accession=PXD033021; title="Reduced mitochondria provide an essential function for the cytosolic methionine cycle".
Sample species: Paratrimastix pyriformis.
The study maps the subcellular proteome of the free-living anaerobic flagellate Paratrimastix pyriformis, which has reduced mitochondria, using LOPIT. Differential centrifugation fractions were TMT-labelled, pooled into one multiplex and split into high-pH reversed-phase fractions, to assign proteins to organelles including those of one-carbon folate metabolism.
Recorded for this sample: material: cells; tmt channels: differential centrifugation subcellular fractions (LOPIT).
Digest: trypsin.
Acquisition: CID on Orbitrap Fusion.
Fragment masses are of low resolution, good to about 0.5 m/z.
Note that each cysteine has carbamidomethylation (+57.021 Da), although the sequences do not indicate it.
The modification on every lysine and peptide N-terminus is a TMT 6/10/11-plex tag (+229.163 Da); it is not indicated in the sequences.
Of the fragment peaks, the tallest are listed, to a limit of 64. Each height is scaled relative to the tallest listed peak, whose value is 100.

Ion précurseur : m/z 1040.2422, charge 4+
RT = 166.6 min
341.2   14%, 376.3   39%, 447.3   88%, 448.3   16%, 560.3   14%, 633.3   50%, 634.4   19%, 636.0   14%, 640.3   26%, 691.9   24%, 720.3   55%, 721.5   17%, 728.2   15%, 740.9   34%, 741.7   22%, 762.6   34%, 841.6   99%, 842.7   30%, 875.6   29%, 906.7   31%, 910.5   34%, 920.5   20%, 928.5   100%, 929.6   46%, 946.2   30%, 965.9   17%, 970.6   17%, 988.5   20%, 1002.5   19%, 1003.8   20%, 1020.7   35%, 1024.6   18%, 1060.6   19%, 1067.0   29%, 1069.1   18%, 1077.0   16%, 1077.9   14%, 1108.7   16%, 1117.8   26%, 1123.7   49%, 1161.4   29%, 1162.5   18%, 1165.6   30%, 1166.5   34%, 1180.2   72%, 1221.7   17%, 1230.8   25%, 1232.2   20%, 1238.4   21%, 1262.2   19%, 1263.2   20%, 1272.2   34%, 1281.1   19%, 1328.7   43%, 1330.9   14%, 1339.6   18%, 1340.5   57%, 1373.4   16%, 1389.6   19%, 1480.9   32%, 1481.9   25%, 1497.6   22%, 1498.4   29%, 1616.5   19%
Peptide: CPAGLLSPQDLVSCDYLDSGCNGGNLGN[Deamidated]SWSWAK (prob. 70%) / CPAGLLSPQDLVSCDYLDSGCN[Deamidated]GGNLGNSWSWAK (prob. 15%)
The site of the modification is ambiguous.
Measured neutral mass: 4156.940 Da
Fragment annotation (top candidate): 928.5 b7, 841.6 b6, 447.3 y2, 720.3 y4, 633.3 y3, 929.6 b7+i, 376.3 y1, 1020.7 y17^2, 910.5 b7-18, 1480.9 b12, 906.7 y5, 842.7 b6+i, 1165.6 y8, 1161.4 b19^2, 1117.8 b18^2, 1481.9 b12+i, 1497.6 b26^2, 634.4 y3+i, 1339.6 y22^2, 721.5 y4+i, 1077.0 y18^2, 448.3 y2+i, 1108.7 y7 or b18-18^2, 728.2 b5